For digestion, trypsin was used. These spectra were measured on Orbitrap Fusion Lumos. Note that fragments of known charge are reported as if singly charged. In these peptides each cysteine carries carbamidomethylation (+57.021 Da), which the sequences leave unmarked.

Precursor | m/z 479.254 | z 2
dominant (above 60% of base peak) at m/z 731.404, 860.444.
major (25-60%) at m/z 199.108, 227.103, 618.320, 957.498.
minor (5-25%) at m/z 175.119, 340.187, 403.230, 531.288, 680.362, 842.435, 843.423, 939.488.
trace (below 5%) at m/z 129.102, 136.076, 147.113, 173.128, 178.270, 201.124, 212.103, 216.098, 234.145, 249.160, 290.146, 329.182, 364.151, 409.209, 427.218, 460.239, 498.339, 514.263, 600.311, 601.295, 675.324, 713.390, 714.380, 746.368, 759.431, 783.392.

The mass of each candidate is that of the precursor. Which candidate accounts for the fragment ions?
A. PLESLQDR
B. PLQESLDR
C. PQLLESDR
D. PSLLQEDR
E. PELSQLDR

E
Matched ions (b and y): 8 for A, 5 for B, 4 for C, 4 for D and 11 for E.

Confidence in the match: 99%
Assigned peaks:
175.119 → y1 +R
290.146 → y2 +D
403.230 → y3 +L
531.288 → y4 +Q
618.320 → y5 +S
731.404 → y6 +L
860.444 → y7 +E
227.103 → b2 +PE
340.187 → b3 +L
427.218 → b4 +S
783.392 → b7 +QLD
514.263 → y4-NH3
600.311 → y5-H2O
601.295 → y5-NH3
713.390 → y6-H2O
714.380 → y6-NH3
842.435 → y7-H2O
843.423 → y7-NH3
409.209 → b4-H2O
199.108 → a2
957.498 → prec
173.128 → int. LS-CO
201.124 → int. LS
216.098 → int. SQ
329.182 → int. LSQ